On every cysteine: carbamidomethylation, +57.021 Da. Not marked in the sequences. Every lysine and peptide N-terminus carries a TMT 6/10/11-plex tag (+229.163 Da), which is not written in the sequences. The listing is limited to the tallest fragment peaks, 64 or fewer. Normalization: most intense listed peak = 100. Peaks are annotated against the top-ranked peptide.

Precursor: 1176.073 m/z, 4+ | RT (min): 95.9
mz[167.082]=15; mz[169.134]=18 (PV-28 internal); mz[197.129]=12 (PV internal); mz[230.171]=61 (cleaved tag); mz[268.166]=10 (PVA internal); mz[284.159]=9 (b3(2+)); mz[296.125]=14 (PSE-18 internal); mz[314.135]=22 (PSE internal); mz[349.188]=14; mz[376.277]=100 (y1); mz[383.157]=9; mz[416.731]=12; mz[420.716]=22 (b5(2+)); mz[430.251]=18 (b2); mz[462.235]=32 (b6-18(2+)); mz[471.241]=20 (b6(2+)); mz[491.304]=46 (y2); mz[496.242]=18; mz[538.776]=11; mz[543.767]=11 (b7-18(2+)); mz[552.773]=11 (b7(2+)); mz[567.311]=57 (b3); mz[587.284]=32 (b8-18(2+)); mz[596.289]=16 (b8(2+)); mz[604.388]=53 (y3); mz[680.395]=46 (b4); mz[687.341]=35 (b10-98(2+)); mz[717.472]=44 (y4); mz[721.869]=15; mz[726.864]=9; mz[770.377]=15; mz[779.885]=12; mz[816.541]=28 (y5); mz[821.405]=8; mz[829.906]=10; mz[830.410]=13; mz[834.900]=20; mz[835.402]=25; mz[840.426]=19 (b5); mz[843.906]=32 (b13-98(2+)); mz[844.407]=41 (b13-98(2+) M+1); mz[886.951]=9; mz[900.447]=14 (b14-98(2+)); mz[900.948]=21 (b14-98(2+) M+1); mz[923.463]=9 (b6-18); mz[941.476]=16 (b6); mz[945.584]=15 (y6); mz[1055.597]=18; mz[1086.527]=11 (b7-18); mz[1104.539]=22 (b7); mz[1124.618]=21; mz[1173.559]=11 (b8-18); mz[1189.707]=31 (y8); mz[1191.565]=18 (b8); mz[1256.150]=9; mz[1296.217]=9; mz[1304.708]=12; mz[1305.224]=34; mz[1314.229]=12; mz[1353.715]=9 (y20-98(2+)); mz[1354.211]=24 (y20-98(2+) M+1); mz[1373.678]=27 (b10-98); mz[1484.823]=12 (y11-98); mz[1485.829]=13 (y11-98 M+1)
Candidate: AEHICTYSLS[+79.9663]PSELPVASVEKDS[+79.9663]PES[+79.9663]PFEVIIDK - 75%; AEHICTYSLS[+79.9663]PSELPVAS[+79.9663]VEKDSPES[+79.9663]PFEVIIDK - 15%
Taxon: Mus musculus
Observed mass: 4700.263 Da

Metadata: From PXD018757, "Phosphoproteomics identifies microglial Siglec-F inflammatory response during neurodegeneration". The sample was sourced from Mus musculus. Experimental condition: method: TMT labelled, phosphopeptide enrichment, LC-MS/MS. Digestion of the proteins employed trypsin. Fragmentation method: HCD.